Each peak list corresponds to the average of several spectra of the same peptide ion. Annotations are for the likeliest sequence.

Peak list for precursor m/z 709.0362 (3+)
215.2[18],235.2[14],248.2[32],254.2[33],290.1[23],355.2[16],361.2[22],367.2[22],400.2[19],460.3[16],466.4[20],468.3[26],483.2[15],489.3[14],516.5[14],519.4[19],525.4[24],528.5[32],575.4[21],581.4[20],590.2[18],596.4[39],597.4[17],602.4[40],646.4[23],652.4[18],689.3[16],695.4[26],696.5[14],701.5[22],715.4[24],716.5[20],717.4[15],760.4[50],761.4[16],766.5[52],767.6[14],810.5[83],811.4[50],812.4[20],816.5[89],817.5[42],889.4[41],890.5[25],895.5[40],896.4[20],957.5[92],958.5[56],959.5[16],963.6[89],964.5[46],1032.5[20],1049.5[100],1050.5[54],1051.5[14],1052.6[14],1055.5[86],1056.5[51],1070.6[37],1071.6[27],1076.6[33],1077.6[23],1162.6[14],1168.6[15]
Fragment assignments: [(248.2, "y2"), (361.2, "y3"), (460.3, "y4"), (575.4, "y5"), (646.4, "y6"), (760.4, "y7"), (889.4, "y8"), (1049.5, "y9"), (525.4, "y9²⁺"), (1162.6, "y10"), (483.2, "b5"), (602.4, "b6"), (701.5, "b7"), (816.5, "b8"), (963.6, "b9"), (1076.6, "b10"), (1032.5, "y9-NH3"), (761.4, "y7+i"), (817.5, "b8+i"), (890.5, "y8+i"), (964.5, "b9+i"), (1050.5, "y9+i"), (1077.6, "b10+i")]
Candidates: {"KPDAAL[+6.0201]VDFLC[+57.0215]ENADVITK": "very high"}
Share of listed intensity explained: 42%; From protein: N-acetylglucosamine-6-phosphate deacetylase (nagA, P0AF18); Residues: 150-168; Order not fixed by the main ion series: K1-A5, T18-K19

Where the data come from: Organism(s): Escherichia coli. Fragmentation method: HCD. Fragment m/z values are accurate only to about 0.5.